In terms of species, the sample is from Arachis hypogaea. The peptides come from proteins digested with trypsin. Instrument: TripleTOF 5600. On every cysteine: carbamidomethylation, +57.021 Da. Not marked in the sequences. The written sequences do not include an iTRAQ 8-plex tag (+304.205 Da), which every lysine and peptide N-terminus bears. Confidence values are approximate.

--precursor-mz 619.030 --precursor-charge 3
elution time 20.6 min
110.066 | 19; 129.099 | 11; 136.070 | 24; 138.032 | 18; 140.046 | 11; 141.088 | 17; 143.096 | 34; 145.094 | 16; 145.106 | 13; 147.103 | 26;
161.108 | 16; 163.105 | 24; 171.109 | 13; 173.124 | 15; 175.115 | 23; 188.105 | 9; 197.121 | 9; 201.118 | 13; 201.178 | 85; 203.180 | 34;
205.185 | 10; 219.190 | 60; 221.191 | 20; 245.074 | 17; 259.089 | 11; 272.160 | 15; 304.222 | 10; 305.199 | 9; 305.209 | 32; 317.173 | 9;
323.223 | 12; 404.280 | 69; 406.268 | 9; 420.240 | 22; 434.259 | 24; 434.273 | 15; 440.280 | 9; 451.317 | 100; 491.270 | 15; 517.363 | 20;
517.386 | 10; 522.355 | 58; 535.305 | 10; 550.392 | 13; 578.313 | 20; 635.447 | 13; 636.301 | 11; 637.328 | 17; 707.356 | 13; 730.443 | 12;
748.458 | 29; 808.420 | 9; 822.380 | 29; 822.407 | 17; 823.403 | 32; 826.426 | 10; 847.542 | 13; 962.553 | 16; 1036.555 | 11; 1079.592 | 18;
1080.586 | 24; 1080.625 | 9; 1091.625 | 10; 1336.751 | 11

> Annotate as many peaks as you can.
451.32: y1; 522.36: y2; 635.45: y3; 404.28: b1; 517.36: b2; 748.46: b5; 962.55: b7; 730.44: b5-18

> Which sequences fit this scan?
VISSGVDEELAK, 99%

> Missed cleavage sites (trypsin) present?
There are none.

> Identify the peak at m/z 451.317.
The ion at m/z 451.317 is y1, corresponding to the last residue (K), charge 1+.